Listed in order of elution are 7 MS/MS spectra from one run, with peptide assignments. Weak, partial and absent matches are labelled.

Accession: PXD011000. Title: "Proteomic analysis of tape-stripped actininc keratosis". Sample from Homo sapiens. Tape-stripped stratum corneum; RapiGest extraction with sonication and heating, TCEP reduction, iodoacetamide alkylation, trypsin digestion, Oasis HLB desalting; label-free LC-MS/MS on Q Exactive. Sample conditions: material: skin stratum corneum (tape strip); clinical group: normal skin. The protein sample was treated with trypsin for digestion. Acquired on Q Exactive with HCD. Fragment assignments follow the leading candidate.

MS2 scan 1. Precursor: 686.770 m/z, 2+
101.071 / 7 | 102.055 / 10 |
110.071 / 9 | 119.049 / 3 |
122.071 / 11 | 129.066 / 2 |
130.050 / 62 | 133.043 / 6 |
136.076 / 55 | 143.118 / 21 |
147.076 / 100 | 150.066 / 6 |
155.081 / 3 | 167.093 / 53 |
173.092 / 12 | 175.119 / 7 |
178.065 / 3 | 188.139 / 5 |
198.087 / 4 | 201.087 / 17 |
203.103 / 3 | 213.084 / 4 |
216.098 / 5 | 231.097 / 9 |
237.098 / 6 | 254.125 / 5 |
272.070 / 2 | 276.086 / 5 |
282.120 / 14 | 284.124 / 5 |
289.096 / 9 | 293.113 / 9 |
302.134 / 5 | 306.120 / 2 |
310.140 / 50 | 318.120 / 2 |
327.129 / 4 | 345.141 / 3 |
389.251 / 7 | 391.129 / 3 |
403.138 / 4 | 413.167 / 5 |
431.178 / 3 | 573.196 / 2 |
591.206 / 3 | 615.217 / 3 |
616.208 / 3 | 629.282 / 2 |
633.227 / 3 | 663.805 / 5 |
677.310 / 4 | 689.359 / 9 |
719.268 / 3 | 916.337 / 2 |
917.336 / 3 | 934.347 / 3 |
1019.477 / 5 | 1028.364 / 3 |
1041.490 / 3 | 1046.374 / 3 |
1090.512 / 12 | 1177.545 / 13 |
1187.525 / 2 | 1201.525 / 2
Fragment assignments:
mz,ion
147.076,y1 +Q
310.140,y2 +Y
201.087,b2 +AE
302.134,b3 +T
431.178,b4 +E
591.206,b5 +C[Carbamidomethyl]
719.268,b6 +Q
129.066,y1-18
130.050,y1-17
293.113,y2-17
284.124,b3-18
413.167,b4-18
573.196,b5-18
916.337,b8-18
917.336,b8-17
1046.374,b9-17
173.092,a2
198.087,internal-NT-18
203.103,internal-ET-28
216.098,internal-NT
231.097,internal-ET
289.096,internal-C[Carbamidomethyl]Q
327.129,internal-NTE-18
345.141,internal-NTE
391.129,internal-TEC[Carbamidomethyl]
403.138,internal-C[Carbamidomethyl]QN
101.071,imm(Q)
102.055,imm(E)
133.043,imm(C(cam))
136.076,imm(Y)
ID: AETEC[Carbamidomethyl]QNTEYQ
Chance of being right: 99%
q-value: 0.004 | Observed mass: 1371.525 Da

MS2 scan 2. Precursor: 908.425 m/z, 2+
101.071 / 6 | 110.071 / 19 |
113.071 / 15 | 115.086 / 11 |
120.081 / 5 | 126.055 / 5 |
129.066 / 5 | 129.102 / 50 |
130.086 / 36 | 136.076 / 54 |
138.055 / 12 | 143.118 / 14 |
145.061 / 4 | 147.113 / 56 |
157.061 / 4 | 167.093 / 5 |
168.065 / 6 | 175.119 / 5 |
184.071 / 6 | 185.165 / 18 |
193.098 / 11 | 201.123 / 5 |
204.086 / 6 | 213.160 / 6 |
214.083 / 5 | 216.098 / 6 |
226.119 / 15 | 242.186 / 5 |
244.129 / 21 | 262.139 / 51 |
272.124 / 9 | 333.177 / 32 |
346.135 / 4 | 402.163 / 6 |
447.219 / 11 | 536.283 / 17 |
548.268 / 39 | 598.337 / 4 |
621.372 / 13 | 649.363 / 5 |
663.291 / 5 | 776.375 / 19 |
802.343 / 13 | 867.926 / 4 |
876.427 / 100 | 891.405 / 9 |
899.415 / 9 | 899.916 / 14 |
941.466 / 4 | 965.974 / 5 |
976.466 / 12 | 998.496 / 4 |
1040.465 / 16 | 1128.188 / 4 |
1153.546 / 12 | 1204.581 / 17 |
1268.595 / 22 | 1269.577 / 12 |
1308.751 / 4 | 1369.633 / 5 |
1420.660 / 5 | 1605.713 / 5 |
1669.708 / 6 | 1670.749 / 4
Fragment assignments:
mz,ion
147.113,y1 +K
262.139,y2 +D
333.177,y3 +A
447.219,y4 +N
548.268,y5 +T
663.291,y6 +D
776.375,y7 +L
891.405,y8 +D
802.343,y13^2
213.160,b2 +VI
536.283,b4 +EH[Carbamidomethyl]
649.363,b5 +I
1040.465,b8 +M[Oxidation]ED
1153.546,b9 +L
1268.595,b10 +D
1369.633,b11 +T
1669.708,b14 +NAD
129.102,y1-18
130.086,y1-17
244.129,y2-18
976.466,b8-64
1204.581,b10-64
185.165,a2
621.372,a5
876.427,p-64^2
899.415,p-18^2
899.916,p-17^2
216.098,internal-TN
402.163,internal-DTNA
110.071,imm(H)
ID: VIEH[Carbamidomethyl]IM[Oxidation]EDLDTNADK
Chance of being right: 60%
Also possible: VIE[Carbamidomethyl]HIM[Oxidation]EDLDTNADK, probability 15%
The doubt is over which residue is modified.
Observed mass: 1814.835 Da

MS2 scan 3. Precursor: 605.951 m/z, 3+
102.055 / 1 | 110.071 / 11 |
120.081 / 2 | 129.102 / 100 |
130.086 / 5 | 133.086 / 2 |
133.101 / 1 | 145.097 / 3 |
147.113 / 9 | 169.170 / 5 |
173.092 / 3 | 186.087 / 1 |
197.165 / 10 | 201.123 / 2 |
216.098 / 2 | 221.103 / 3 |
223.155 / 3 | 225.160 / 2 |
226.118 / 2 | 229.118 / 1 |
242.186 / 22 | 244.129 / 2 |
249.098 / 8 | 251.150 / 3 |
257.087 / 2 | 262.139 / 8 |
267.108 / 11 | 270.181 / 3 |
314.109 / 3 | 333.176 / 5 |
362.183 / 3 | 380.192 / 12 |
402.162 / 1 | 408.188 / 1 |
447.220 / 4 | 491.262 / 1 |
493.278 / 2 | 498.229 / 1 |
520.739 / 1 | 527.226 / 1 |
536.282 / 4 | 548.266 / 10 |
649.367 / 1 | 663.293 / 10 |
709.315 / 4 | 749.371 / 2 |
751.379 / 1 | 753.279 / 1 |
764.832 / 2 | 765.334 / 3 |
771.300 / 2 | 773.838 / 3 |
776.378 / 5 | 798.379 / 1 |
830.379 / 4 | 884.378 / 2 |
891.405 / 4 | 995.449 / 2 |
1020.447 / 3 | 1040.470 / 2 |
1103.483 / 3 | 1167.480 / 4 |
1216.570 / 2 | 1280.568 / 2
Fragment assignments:
mz,ion
147.113,y1 +K
262.139,y2 +D
333.176,y3 +A
447.220,y4 +N
548.266,y5 +T
663.293,y6 +D
776.378,y7 +L
891.405,y8 +D
1020.447,y9 +E
1167.480,y10 +M[Oxidation]
1280.568,y11 +I
709.315,y12^2 +H
773.838,y13^2 +E
830.379,y14^2 +I
270.181,b2 +[Carbamidomethyl]-VI
536.282,b4 +EH
649.367,b5 +I
1040.470,b8 +M[Oxidation]ED
520.739,b8^2
130.086,y1-17
244.129,y2-18
1103.483,y10-64
1216.570,y11-64
764.832,y13-18^2
798.379,y14-64^2
129.102,a1
242.186,a2
186.087,internal-NA
201.123,internal-DL-28
216.098,internal-TN
223.155,internal-HI-28
229.118,internal-DL
249.098,internal-EH-18
251.150,internal-HI
267.108,internal-EH
362.183,internal-IEH-18
380.192,internal-IEH
402.162,internal-DTNA
493.278,internal-IEHI
527.226,internal-EHIM[Oxidation]
102.055,imm(E)
110.071,imm(H)
765.334,y13-18^2+i
ID: [Carbamidomethyl]-VIEHIM[Oxidation]EDLDTNADK
Chance of being right: 85%
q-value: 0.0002 | Observed mass: 1814.831 Da

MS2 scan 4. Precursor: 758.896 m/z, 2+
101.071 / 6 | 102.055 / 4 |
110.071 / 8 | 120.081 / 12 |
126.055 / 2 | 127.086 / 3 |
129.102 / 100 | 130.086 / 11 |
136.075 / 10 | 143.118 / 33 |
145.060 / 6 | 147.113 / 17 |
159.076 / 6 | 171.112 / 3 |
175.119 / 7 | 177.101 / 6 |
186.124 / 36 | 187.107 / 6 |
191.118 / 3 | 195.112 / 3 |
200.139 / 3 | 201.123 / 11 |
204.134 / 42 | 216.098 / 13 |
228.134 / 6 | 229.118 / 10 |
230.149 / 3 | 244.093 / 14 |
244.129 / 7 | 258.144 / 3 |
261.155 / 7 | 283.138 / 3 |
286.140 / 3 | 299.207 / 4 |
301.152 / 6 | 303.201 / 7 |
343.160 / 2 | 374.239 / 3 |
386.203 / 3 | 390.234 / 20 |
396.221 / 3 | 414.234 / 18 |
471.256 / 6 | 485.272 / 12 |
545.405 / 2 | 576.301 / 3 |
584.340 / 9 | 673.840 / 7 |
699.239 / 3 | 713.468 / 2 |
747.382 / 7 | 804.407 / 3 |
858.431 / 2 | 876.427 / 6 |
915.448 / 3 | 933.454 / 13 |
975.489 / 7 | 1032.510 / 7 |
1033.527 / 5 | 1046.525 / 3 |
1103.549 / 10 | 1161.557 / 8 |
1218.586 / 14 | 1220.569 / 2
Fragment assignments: nothing assigned
ID: none found
Observed mass: 1515.777 Da

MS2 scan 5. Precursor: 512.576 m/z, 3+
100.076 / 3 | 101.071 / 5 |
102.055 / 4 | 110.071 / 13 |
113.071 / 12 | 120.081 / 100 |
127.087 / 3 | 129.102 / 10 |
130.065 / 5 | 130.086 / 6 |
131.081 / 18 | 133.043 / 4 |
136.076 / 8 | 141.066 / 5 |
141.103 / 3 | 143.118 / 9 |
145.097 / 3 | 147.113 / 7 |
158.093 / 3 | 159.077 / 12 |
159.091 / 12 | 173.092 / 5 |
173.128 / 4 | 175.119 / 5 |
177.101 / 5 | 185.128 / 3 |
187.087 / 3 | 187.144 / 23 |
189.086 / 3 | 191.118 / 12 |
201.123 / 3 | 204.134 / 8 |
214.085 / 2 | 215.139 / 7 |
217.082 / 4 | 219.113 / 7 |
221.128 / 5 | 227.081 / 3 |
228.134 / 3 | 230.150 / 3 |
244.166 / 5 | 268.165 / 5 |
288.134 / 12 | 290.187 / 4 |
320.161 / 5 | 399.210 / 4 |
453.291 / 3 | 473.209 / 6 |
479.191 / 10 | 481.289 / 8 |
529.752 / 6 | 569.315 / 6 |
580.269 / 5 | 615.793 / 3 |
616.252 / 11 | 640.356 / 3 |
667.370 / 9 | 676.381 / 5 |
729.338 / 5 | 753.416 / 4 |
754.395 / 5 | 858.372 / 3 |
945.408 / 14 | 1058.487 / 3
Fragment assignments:
mz,ion
147.113,y1 +K
479.191,y3 +C[Carbamidomethyl]D[Carbamidomethyl]
616.252,y4 +H
729.338,y5 +L
858.372,y6 +E
945.408,y7 +S
473.209,y7^2
1058.487,y8 +L
529.752,y8^2
580.269,y9^2 +T
615.793,y10^2 +A
159.077,b2 +GT
129.102,y1-18
130.086,y1-17
141.066,b2-18
288.134,b3-18
131.081,a2
145.097,internal-AT-28
173.092,internal-AT
173.128,internal-LS-28
187.144,internal-TL-28
189.086,internal-SE-28
191.118,internal-FA-28
201.123,internal-LS
215.139,internal-TL
217.082,internal-SE
219.113,internal-FA
320.161,internal-TFA
102.055,imm(E)
110.071,imm(H)
120.081,imm(F)
133.043,imm(C(cam))
ID: GTFATLSELHC[Carbamidomethyl]D[Carbamidomethyl]K
Chance of being right: 55%
Also possible: GTFATLSELH[Carbamidomethyl]C[Carbamidomethyl]DK, probability 20%
The doubt is over which residue is modified.
Observed mass: 1534.706 Da

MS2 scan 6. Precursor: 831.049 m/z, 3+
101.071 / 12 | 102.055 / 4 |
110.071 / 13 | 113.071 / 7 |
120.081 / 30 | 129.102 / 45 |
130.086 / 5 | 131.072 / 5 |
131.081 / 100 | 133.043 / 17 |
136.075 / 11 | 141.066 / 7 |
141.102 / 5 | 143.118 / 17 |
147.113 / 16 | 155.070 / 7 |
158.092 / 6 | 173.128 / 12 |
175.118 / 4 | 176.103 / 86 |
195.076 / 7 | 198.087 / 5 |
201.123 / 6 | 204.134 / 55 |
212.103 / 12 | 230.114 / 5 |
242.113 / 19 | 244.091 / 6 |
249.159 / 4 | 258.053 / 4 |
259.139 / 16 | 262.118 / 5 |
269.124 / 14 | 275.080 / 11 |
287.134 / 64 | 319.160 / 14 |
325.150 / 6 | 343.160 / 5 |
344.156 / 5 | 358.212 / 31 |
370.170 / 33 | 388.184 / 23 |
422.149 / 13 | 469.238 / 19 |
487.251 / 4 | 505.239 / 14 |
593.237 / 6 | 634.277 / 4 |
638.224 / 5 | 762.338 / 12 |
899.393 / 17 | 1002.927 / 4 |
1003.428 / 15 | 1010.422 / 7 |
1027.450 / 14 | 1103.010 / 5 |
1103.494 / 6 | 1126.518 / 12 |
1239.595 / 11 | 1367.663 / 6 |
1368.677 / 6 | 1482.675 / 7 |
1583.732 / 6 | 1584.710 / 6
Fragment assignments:
mz,ion
147.113,y1 +K
204.134,y2 +G
319.160,y3 +D
505.239,y4 +W
634.277,y5 +E
762.338,y6 +Q
899.393,y7 +H
1027.450,y8 +Q
1126.518,y9 +V
1239.595,y10 +L
1367.663,y12 +GA
1482.675,y13 +D
1583.732,y14 +T
1002.927,y17^2 +C[Carbamidomethyl]NF
1103.010,y19^2 +TV
287.134,b2 +[Carbamidomethyl]-TQ
388.184,b3 +T
487.251,b4 +V
129.102,y1-18
130.086,y1-17
1010.422,y8-17
269.124,b2-18
370.170,b3-18
469.238,b4-18
131.081,a1
259.139,a2
173.128,internal-TV-28
201.123,internal-TV
212.103,internal-QT-18
230.114,internal-QT
244.091,internal-DGA
262.118,internal-NF
275.080,internal-C[Carbamidomethyl]N
422.149,internal-C[Carbamidomethyl]NF
101.071,imm(Q)
102.055,imm(E)
110.071,imm(H)
120.081,imm(F)
133.043,imm(C(cam))
1368.677,y12+i
ID: [Carbamidomethyl]-TQTVC[Carbamidomethyl]NFTDGALVQHQEWDGK
Chance of being right: 75%
Observed mass: 2490.125 Da

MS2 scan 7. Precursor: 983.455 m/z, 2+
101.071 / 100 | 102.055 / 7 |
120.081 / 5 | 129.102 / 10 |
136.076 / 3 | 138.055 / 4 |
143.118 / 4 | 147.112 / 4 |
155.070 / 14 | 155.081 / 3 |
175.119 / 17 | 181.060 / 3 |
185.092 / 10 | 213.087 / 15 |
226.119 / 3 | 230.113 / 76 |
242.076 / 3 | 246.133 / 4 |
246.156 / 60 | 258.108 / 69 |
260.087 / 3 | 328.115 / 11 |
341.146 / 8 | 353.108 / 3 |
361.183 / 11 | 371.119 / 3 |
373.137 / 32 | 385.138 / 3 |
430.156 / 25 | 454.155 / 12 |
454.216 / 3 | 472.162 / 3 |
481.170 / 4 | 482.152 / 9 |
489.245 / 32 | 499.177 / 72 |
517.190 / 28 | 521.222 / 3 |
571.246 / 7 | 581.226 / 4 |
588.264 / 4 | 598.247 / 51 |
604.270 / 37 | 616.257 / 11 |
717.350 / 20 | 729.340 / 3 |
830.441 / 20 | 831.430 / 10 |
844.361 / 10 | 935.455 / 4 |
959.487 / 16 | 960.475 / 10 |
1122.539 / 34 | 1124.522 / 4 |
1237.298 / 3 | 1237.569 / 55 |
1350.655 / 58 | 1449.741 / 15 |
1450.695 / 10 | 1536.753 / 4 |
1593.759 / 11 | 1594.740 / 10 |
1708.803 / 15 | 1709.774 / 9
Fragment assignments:
mz,ion
175.119,y1 +R
246.156,y2 +A
361.183,y3 +D
489.245,y4 +Q
604.270,y5 +D
717.350,y6 +I
830.441,y7 +L
959.487,y8 +E
1122.539,y9 +Y
1237.569,y10 +D
1350.655,y11 +I
1536.753,y13 +SV
1708.803,y15 +DG
258.108,b2 +[Carbamidomethyl]-AE
373.137,b3 +D
430.156,b4 +G
517.190,b5 +S
616.257,b6 +V
729.340,b7 +I
844.361,b8 +D
499.177,b5-18
598.247,b6-18
101.071,a1
230.113,a2
588.264,a6
242.076,internal-DGS-18
260.087,internal-DGS
521.222,internal-IDYE
102.055,imm(E)
136.076,imm(Y)
ID: [Carbamidomethyl]-AEDGSVIDYELIDQDAR
Chance of being right: 70%
Observed mass: 1964.895 Da